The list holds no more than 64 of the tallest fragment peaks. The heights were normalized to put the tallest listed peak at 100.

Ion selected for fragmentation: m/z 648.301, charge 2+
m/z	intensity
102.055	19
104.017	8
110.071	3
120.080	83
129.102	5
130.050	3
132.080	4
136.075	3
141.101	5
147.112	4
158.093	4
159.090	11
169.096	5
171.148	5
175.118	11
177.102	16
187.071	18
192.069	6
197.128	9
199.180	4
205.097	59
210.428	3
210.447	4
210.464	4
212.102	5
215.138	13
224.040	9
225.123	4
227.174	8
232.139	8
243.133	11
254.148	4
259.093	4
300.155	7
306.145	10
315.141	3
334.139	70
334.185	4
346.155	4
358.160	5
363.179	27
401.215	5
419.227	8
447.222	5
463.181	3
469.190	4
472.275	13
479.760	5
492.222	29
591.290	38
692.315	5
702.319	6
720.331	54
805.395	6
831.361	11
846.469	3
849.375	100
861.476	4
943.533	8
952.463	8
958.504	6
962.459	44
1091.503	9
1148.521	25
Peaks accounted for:
immonium E	102.06
immonium F	120.08
y1-NH3	158.09
y1	175.12
a2	177.10
int GE	187.07
b2	205.10
int EI-CO	215.14
int EI-H2O	225.12
y2	232.14
int EI	243.13
int EE	259.09
int GEI	300.16
a3	306.15
b3	334.14
y3-NH3	346.16
int EEV	358.16
y3	363.18
a4	419.23
b4	447.22
y4	492.22
y5	591.29
y6-H2O	702.32
y6	720.33
y7-H2O	831.36
y7	849.38
y8	962.46
y9	1091.50
y10	1148.52
First choice: FGEIEEVEMGR, 0.99
PTMs: none; Elemental formula: C55H86N14O20S; Theoretical neutral mass: 1294.5864 Da; Matched intensity: 79%; Cleavages seen: 10 of 10; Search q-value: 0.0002

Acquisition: The digesting enzyme was trypsin. MS instrument: Q Exactive HF.